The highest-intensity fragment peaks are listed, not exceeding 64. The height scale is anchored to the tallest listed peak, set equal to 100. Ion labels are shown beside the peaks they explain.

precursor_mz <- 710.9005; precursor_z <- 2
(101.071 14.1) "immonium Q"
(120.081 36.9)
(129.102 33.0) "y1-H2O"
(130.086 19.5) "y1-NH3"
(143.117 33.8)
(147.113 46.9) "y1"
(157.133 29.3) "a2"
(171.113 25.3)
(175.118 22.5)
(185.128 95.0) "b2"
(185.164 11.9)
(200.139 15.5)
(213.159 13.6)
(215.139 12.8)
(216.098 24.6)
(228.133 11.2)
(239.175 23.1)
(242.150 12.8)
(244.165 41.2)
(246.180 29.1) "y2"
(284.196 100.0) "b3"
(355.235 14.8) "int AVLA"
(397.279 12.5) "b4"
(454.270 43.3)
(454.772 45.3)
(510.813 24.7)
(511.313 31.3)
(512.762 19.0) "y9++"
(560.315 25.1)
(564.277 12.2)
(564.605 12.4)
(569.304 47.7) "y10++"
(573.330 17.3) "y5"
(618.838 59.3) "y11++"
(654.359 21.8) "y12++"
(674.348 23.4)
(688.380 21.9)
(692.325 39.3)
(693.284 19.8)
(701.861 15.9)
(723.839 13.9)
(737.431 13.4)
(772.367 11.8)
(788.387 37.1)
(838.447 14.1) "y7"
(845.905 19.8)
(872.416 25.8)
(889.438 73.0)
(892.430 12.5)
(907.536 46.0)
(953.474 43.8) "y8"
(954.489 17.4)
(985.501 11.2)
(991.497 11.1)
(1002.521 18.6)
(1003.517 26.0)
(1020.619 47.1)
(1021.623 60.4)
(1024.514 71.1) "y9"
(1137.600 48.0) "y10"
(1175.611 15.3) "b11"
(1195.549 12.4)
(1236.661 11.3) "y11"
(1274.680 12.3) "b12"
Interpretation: IAVLADQHNNVVK, 99%
Modifications: none
Calculated monoisotopic mass: 1419.7834 Da
Precursor error: +2.1 ppm
Share of listed intensity explained: 42%
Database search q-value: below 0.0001
Neutral mass: 1419.786 Da
Stretches of unproven order: Q7-H8, N9-V11

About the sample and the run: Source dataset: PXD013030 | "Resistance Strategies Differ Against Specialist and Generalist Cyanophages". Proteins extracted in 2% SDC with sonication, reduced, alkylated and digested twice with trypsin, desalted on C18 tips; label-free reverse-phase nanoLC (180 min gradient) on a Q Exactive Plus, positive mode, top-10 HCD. Sample details: organism: Synechococcus; treatment: cyanophage infection. The sample was digested using trypsin. Peptides were fragmented with HCD.